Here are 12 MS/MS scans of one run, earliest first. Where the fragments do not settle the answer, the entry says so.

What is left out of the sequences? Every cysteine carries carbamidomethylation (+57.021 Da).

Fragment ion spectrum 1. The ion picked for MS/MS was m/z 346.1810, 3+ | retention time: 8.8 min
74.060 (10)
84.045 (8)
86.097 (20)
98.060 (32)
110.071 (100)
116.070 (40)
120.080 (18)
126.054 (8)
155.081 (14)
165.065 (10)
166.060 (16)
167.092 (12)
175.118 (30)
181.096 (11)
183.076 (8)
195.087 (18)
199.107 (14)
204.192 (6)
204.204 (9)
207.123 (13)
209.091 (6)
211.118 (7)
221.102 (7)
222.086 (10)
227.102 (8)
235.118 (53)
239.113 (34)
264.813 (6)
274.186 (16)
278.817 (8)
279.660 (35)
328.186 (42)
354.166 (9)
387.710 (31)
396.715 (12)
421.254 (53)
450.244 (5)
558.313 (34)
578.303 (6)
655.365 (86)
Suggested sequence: [+42.0106]-TTHPHFVR (prob. 85%)
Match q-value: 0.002
Identified fragments:
74.060 (10) Imm-T
84.045 (8) ?
86.097 (20) ?
98.060 (32) ?
110.071 (100) Imm-H
116.070 (40) a1
120.080 (18) Imm-F
126.054 (8) ?
155.081 (14) ?
165.065 (10) ?
166.060 (16) ?
167.092 (12) ?
175.118 (30) y1
181.096 (11) ?
183.076 (8) ?
195.087 (18) ?
199.107 (14) ?
204.192 (6) ?
204.204 (9) ?
207.123 (13) int. HP-CO
209.091 (6) ?
211.118 (7) int. TH-CO
221.102 (7) int. TH-H2O
222.086 (10) ?
227.102 (8) b2-H2O
235.118 (53) int. HP
239.113 (34) int. TH
264.813 (6) y6+++
274.186 (16) y2
278.817 (8) ?
279.660 (35) y4++
328.186 (42) y5++
354.166 (9) ?
387.710 (31) ?
396.715 (12) y6++
421.254 (53) y3
450.244 (5) ?
558.313 (34) y4
578.303 (6) ?
655.365 (86) y5

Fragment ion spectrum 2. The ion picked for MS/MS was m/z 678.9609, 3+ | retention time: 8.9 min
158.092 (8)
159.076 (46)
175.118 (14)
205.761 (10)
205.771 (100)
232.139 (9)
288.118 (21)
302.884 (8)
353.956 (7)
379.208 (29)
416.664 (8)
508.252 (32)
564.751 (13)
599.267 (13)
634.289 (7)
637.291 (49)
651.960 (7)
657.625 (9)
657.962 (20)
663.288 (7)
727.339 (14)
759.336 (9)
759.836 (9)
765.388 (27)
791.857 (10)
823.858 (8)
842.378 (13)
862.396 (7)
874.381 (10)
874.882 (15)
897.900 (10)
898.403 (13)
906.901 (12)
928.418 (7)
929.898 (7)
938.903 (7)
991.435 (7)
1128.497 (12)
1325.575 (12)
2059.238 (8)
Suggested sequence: SAETEKEM[+15.9949]ANM[+31.9898]KEEFGR (prob. 90%)
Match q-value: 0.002; Source protein: Myosin-6 (Myh6, Q02566)
Identified fragments:
158.092 (8) y1-NH3
159.076 (46) b2
175.118 (14) y1
205.761 (10) ?
205.771 (100) ?
232.139 (9) y2
288.118 (21) b3
302.884 (8) ?
353.956 (7) ?
379.208 (29) y3
416.664 (8) ?
508.252 (32) y4
564.751 (13) ?
599.267 (13) ?
634.289 (7) ?
637.291 (49) y5
651.960 (7) ?
657.625 (9) precursor-CH4SO+++
657.962 (20) precursor-CH4SO+++ 13C
663.288 (7) ?
727.339 (14) y12-CH4SO++
759.336 (9) y12++
759.836 (9) y12++ 13C
765.388 (27) y6
791.857 (10) y13-CH4SO++
823.858 (8) y13++
842.378 (13) y14-CH4SO++
862.396 (7) ?
874.381 (10) y14++
874.882 (15) y14++ 13C
897.900 (10) ?
898.403 (13) ?
906.901 (12) y15-CH4SO++
928.418 (7) y7
929.898 (7) y15-H2O++
938.903 (7) y15++
991.435 (7) ?
1128.497 (12) ?
1325.575 (12) y11-CH4SO
2059.238 (8) ?

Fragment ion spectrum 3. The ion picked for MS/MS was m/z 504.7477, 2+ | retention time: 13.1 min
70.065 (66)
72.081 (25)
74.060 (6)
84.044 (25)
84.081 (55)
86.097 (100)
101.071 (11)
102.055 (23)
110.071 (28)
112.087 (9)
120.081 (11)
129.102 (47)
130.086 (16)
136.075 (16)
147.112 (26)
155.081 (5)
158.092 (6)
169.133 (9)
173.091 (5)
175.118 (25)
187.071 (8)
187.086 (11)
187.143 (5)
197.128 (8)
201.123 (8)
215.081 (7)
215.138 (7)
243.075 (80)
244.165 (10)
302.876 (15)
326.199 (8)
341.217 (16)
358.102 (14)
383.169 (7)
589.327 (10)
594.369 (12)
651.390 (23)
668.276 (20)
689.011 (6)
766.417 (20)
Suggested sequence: unknown

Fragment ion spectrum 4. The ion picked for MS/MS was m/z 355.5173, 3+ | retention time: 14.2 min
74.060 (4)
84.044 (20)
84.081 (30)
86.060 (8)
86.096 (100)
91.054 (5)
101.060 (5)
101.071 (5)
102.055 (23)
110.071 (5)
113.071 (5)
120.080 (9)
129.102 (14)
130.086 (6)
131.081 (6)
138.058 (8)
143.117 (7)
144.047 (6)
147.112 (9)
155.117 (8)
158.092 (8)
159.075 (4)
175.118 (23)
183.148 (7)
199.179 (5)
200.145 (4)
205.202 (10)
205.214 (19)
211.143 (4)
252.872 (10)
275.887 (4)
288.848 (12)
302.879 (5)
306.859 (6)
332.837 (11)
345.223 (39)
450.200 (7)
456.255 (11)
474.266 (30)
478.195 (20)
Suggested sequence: M[+31.9898]QSVIELGR (prob. 85%)
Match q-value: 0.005; Source protein: Isoleucine--tRNA ligase, cytoplasmic (Iars1, Q8BU30)
Identified fragments:
74.060 (4) ?
84.044 (20) Imm-E-H2O
84.081 (30) ?
86.060 (8) ?
86.096 (100) Imm-L/I
91.054 (5) ?
101.060 (5) ?
101.071 (5) Imm-Q
102.055 (23) Imm-E
110.071 (5) ?
113.071 (5) ?
120.080 (9) ?
129.102 (14) ?
130.086 (6) ?
131.081 (6) ?
138.058 (8) ?
143.117 (7) ?
144.047 (6) ?
147.112 (9) ?
155.117 (8) ?
158.092 (8) y1-NH3
159.075 (4) ?
175.118 (23) y1
183.148 (7) ?
199.179 (5) ?
200.145 (4) ?
205.202 (10) ?
205.214 (19) ?
211.143 (4) ?
252.872 (10) ?
275.887 (4) ?
288.848 (12) ?
302.879 (5) ?
306.859 (6) ?
332.837 (11) ?
345.223 (39) y3
450.200 (7) a4
456.255 (11) y4-H2O
474.266 (30) y4
478.195 (20) b4

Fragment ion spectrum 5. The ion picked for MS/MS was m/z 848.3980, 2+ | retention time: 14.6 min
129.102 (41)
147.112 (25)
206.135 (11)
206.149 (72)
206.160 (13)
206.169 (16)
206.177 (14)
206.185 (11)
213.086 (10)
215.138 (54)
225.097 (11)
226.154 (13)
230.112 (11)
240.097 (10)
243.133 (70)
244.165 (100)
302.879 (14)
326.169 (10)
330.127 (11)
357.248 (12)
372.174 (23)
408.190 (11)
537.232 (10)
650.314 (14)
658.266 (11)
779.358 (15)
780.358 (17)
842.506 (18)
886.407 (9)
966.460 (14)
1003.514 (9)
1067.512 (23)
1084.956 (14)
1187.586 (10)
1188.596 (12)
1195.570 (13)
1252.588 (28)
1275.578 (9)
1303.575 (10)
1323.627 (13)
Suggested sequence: LEEASGATSAQIEM[+15.9949]NK isolated at M+1 (prob. 90%)
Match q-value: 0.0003; Source protein: Myosin, heavy polypeptide 13, skeletal muscle (Myh13, B1AR69)
Identified fragments:
129.102 (41) y1-H2O
147.112 (25) y1
206.135 (11) ?
206.149 (72) ?
206.160 (13) ?
206.169 (16) ?
206.177 (14) ?
206.185 (11) ?
213.086 (10) ?
215.138 (54) a2
225.097 (11) ?
226.154 (13) ?
230.112 (11) int. GAT
240.097 (10) ?
243.133 (70) b2
244.165 (100) ?
302.879 (14) ?
326.169 (10) ?
330.127 (11) int. EEA
357.248 (12) ?
372.174 (23) b3
408.190 (11) y3
537.232 (10) y4
650.314 (14) y5
658.266 (11) ?
779.358 (15) ?
780.358 (17) ?
842.506 (18) ?
886.407 (9) ?
966.460 (14) ?
1003.514 (9) ?
1067.512 (23) ?
1084.956 (14) ?
1187.586 (10) ?
1188.596 (12) ?
1195.570 (13) ?
1252.588 (28) y12
1275.578 (9) ?
1303.575 (10) ?
1323.627 (13) y13

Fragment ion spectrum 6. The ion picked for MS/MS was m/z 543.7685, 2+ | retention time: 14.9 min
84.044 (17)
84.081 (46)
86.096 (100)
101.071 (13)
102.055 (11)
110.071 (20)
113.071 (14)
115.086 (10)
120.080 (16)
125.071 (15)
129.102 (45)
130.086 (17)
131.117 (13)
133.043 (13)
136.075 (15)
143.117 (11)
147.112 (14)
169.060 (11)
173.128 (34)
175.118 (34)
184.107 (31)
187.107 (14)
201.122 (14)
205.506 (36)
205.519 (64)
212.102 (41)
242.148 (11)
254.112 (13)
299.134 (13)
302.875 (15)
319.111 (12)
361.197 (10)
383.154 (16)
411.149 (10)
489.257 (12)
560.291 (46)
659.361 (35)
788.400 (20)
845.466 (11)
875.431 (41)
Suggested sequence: [+26.0157]-ANSEVAQWR (prob. 75%)
Identified fragments:
84.044 (17) Imm-E-H2O
84.081 (46) ?
86.096 (100) ?
101.071 (13) Imm-Q
102.055 (11) Imm-E
110.071 (20) ?
113.071 (14) ?
115.086 (10) ?
120.080 (16) ?
125.071 (15) ?
129.102 (45) ?
130.086 (17) ?
131.117 (13) ?
133.043 (13) ?
136.075 (15) ?
143.117 (11) ?
147.112 (14) ?
169.060 (11) ?
173.128 (34) ?
175.118 (34) y1
184.107 (31) a2
187.107 (14) ?
201.122 (14) ?
205.506 (36) ?
205.519 (64) ?
212.102 (41) b2
242.148 (11) ?
254.112 (13) ?
299.134 (13) b3
302.875 (15) ?
319.111 (12) ?
361.197 (10) y2
383.154 (16) ?
411.149 (10) b4-NH3
489.257 (12) y3
560.291 (46) y4
659.361 (35) y5
788.400 (20) y6
845.466 (11) ?
875.431 (41) y7

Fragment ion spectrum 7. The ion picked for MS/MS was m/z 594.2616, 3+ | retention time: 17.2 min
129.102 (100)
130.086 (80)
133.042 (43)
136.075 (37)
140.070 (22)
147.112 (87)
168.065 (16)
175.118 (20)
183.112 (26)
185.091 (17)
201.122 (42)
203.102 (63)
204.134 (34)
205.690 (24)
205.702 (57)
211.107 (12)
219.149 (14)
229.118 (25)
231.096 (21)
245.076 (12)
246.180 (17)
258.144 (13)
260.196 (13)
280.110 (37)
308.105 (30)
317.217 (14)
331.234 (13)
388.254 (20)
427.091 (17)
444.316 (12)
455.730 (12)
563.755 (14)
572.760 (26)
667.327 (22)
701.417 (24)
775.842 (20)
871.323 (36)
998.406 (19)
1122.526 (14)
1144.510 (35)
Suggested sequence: TECFVPDDKEEYVK plus a sodium ion in place of a proton (+21.982 Da), site not determined (prob. 40%)
Identified fragments:
129.102 (100) y1-H2O
130.086 (80) y1-NH3
133.042 (43) Imm-C(cam)
136.075 (37) Imm-Y
140.070 (22) ?
147.112 (87) y1
168.065 (16) ?
175.118 (20) ?
183.112 (26) ?
185.091 (17) ?
201.122 (42) ?
203.102 (63) a2
204.134 (34) ?
205.690 (24) ?
205.702 (57) ?
211.107 (12) ?
219.149 (14) ?
229.118 (25) ?
231.096 (21) b2
245.076 (12) ?
246.180 (17) y2
258.144 (13) int. KE
260.196 (13) ?
280.110 (37) int. CF-CO
308.105 (30) int. CF
317.217 (14) ?
331.234 (13) ?
388.254 (20) ?
427.091 (17) ?
444.316 (12) ?
455.730 (12) y7++
563.755 (14) y9-H2O++
572.760 (26) y9++
667.327 (22) y5
701.417 (24) ?
775.842 (20) y12++
871.323 (36) b7
998.406 (19) ?
1122.526 (14) ?
1144.510 (35) y9

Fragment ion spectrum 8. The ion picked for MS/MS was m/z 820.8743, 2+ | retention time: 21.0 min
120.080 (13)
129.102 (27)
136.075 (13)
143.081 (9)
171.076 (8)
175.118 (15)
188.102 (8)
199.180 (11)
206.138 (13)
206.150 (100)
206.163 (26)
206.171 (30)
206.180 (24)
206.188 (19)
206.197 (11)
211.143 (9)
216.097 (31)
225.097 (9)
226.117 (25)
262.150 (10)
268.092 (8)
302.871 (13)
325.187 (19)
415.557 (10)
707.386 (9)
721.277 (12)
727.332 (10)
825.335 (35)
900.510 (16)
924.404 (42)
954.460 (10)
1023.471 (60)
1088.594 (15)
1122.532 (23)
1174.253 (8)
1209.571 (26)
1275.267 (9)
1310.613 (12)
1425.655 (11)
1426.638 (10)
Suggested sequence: NTDTSVVVSW[+31.9898]EESR (prob. 85%)
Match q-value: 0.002; Source protein: Myomesin-1 (Myom1, Q62234)
Identified fragments:
120.080 (13) ?
129.102 (27) ?
136.075 (13) ?
143.081 (9) ?
171.076 (8) ?
175.118 (15) y1
188.102 (8) a2
199.180 (11) ?
206.138 (13) ?
206.150 (100) ?
206.163 (26) ?
206.171 (30) ?
206.180 (24) ?
206.188 (19) ?
206.197 (11) ?
211.143 (9) ?
216.097 (31) b2
225.097 (9) ?
226.117 (25) ?
262.150 (10) y2
268.092 (8) ?
302.871 (13) ?
325.187 (19) ?
415.557 (10) ?
707.386 (9) ?
721.277 (12) y5-NH3
727.332 (10) ?
825.335 (35) y6
900.510 (16) ?
924.404 (42) y7
954.460 (10) ?
1023.471 (60) y8
1088.594 (15) ?
1122.532 (23) y9
1174.253 (8) ?
1209.571 (26) y10
1275.267 (9) ?
1310.613 (12) y11
1425.655 (11) y12
1426.638 (10) ?

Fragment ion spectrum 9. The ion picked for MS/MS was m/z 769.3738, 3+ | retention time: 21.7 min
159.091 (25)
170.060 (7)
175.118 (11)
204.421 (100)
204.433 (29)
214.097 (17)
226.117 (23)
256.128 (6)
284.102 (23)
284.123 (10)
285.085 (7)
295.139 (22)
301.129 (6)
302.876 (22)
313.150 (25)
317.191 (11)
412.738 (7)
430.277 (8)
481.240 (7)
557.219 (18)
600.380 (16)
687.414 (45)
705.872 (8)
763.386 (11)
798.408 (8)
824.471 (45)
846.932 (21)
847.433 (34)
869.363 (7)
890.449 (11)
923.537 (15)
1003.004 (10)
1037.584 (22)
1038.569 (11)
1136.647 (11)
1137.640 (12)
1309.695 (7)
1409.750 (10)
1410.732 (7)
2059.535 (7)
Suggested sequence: WNPGASPADTGDVN[+0.9840]VHSGIIAAR (prob. 55%); alternatively WNPGASPADTGDVNVHSGIIAAR isolated at M+1 (prob. 20%); alternatively WN[+0.9840]PGASPADTGDVNVHSGIIAAR (prob. 15%)
Source protein: Glycogen debranching enzyme (Agl, F8VPN4)
Identified fragments for the leading candidate:
159.091 (25) Imm-W
170.060 (7) ?
175.118 (11) y1
204.421 (100) ?
204.433 (29) ?
214.097 (17) ?
226.117 (23) int. PGA
256.128 (6) int. ASP
284.102 (23) b2-NH3
284.123 (10) int. PAD
285.085 (7) ?
295.139 (22) ?
301.129 (6) b2
302.876 (22) ?
313.150 (25) int. PGAS
317.191 (11) y3
412.738 (7) y8++
430.277 (8) y4
481.240 (7) int. PGASPA
557.219 (18) int. PADTGD
600.380 (16) y6
687.414 (45) y7
705.872 (8) y14++
763.386 (11) y15++
798.408 (8) ?
824.471 (45) y8
846.932 (21) ?
847.433 (34) y17++
869.363 (7) ?
890.449 (11) ?
923.537 (15) y9
1003.004 (10) ?
1037.584 (22) ?
1038.569 (11) y10
1136.647 (11) ?
1137.640 (12) y11
1309.695 (7) y13
1409.750 (10) ?
1410.732 (7) y14
2059.535 (7) ?

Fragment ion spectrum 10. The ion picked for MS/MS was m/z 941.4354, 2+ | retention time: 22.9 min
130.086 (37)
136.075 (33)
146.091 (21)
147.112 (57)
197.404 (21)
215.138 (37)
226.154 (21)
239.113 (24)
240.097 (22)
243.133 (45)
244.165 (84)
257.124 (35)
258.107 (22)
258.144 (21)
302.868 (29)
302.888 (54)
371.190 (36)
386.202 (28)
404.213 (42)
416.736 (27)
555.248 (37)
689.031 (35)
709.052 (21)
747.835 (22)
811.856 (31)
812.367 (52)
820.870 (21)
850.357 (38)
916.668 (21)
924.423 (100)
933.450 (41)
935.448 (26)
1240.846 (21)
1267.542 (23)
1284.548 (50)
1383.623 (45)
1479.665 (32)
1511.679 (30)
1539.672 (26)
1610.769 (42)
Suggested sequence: LEQQVDDLEGSLEQEK plus a sodium ion in place of a proton (+21.982 Da), site not determined (prob. 90%)
Identified fragments:
130.086 (37) y1-NH3
136.075 (33) ?
146.091 (21) ?
147.112 (57) y1
197.404 (21) ?
215.138 (37) a2
226.154 (21) ?
239.113 (24) ?
240.097 (22) int. EQ-H2O
243.133 (45) b2
244.165 (84) ?
257.124 (35) int. QQ
258.107 (22) int. EQ
258.144 (21) y2-H2O
302.868 (29) ?
302.888 (54) ?
371.190 (36) b3
386.202 (28) y3-H2O
404.213 (42) y3
416.736 (27) ?
555.248 (37) ?
689.031 (35) ?
709.052 (21) ?
747.835 (22) y13-NH3++
811.856 (31) y14-NH3++
812.367 (52) y7
820.870 (21) ?
850.357 (38) ?
916.668 (21) ?
924.423 (100) b8-NH3
933.450 (41) ?
935.448 (26) ?
1240.846 (21) ?
1267.542 (23) ?
1284.548 (50) y11
1383.623 (45) y12
1479.665 (32) ?
1511.679 (30) y13
1539.672 (26) ?
1610.769 (42) ?

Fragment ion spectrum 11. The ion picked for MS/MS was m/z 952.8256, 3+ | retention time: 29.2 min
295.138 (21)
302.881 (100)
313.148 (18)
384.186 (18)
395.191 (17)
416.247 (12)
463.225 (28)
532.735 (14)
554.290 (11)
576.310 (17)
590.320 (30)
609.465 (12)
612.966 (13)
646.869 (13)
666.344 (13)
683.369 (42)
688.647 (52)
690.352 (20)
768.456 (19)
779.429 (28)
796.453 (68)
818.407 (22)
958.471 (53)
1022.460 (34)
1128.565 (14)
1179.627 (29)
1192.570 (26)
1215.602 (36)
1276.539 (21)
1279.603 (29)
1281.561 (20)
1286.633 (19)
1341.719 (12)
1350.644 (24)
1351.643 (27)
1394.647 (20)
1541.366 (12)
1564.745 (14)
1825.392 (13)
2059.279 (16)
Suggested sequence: LPLSNSALPSQALGGVASGLGM[+15.9949]QNLNSSR isolated at M+1 (prob. 90%)
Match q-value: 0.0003; Source protein: Trinucleotide repeat-containing gene 6C protein (Tnrc6c, Q3UHC0)
Identified fragments:
295.138 (21) int. PSQ-H2O
302.881 (100) ?
313.148 (18) int. PSQ
384.186 (18) int. PSQA
395.191 (17) ?
416.247 (12) ?
463.225 (28) y4
532.735 (14) ?
554.290 (11) int. PSQALG
576.310 (17) y5
590.320 (30) ?
609.465 (12) ?
612.966 (13) ?
646.869 (13) ?
666.344 (13) b7-NH3
683.369 (42) b7
688.647 (52) ?
690.352 (20) y6
768.456 (19) a8
779.429 (28) b8-NH3
796.453 (68) b8
818.407 (22) y7
958.471 (53) y9-CH4SO
1022.460 (34) y9
1128.565 (14) y11-CH4SO
1179.627 (29) b12
1192.570 (26) y11
1215.602 (36) y12-CH4SO
1276.539 (21) ?
1279.603 (29) y12
1281.561 (20) ?
1286.633 (19) y13-CH4SO
1341.719 (12) ?
1350.644 (24) y13
1351.643 (27) y13 13C
1394.647 (20) ?
1541.366 (12) ?
1564.745 (14) ?
1825.392 (13) ?
2059.279 (16) ?

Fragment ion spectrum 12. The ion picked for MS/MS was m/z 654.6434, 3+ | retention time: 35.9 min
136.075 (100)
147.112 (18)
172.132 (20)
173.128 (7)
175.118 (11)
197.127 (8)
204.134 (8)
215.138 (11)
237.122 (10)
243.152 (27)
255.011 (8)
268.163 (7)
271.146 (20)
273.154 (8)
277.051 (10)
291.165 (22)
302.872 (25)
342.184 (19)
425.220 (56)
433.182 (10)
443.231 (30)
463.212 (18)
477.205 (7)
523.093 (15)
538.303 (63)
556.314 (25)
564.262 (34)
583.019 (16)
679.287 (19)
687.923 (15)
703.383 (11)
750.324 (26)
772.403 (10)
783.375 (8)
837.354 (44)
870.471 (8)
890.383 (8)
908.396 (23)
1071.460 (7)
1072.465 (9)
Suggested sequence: [+26.0157]-LMATLFSTYASADTGDSGK (prob. 90%)
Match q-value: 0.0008; Source protein: Myosin-6 (Myh6, Q02566)
Identified fragments:
136.075 (100) Imm-Y
147.112 (18) y1
172.132 (20) ?
173.128 (7) ?
175.118 (11) ?
197.127 (8) int. TL-H2O
204.134 (8) y2
215.138 (11) int. TL
237.122 (10) ?
243.152 (27) a2
255.011 (8) ?
268.163 (7) ?
271.146 (20) b2
273.154 (8) y3-H2O
277.051 (10) ?
291.165 (22) y3
302.872 (25) ?
342.184 (19) b3
425.220 (56) b4-H2O
433.182 (10) ?
443.231 (30) b4
463.212 (18) y5
477.205 (7) ?
523.093 (15) ?
538.303 (63) b5-H2O
556.314 (25) b5
564.262 (34) y6
583.019 (16) ?
679.287 (19) y7
687.923 (15) ?
703.383 (11) b6
750.324 (26) y8
772.403 (10) b7-H2O
783.375 (8) ?
837.354 (44) y9
870.471 (8) ?
890.383 (8) y10-H2O
908.396 (23) y10
1071.460 (7) y11
1072.465 (9) y11 13C

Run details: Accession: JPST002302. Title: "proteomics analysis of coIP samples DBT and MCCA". Species: Mus musculus. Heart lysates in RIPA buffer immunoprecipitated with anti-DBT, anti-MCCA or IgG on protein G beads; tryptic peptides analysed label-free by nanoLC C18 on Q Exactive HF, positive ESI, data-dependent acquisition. Digestion was done with trypsin. MS/MS fragmentation: HCD.